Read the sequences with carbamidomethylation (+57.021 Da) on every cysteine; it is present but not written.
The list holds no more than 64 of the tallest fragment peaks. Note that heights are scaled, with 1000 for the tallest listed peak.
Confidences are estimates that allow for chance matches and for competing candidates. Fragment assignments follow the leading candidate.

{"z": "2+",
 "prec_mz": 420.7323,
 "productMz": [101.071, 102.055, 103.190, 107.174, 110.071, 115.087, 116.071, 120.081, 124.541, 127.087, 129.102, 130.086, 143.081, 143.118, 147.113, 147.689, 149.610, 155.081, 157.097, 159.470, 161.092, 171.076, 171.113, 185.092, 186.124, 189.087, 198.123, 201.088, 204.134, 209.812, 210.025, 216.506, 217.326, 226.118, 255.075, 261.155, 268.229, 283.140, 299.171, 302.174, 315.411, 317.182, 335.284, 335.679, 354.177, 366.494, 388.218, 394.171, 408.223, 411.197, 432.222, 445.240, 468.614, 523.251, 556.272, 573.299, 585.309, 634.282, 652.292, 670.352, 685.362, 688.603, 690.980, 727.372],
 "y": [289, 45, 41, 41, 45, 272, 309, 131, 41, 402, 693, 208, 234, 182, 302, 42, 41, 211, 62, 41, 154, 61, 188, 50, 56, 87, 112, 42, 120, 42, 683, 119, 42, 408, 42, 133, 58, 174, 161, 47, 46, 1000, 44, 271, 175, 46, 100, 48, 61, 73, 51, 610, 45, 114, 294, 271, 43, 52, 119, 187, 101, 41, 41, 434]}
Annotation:
317.182 y3
129.102 y1-18
445.240 y5
727.372 y8
147.113 y1
556.272 y6-17
101.071 imm Q
335.679 y7^2+
573.299 y6
130.086 y1-17
171.113 b2
670.352 y7
143.118 a2
354.177 int. PQGA
283.140 int. GPQ
299.171 y3-18
204.134 y2
388.218 y4
186.124 y2-18
Call: LGPQGAP(+15.99)GK
Confidence: about even
Competing matches: IGPQGAP(+15.99)GK (about even)
The I/L forms fit the peaks equally well.
Measured neutral mass: 839.450 Da

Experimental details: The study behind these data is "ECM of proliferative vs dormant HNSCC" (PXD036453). Species in the dataset: Homo sapiens and Mus musculus. Sample conditions: strain: HEp3; material: tumor xenograft; health: head and neck squamous cell carcinoma; tumor state: proliferative; extract: decellularized ECM-enriched insoluble fraction. The digest was prepared with trypsin. The experiment used LTQ Orbitrap Velos as its mass spectrometer.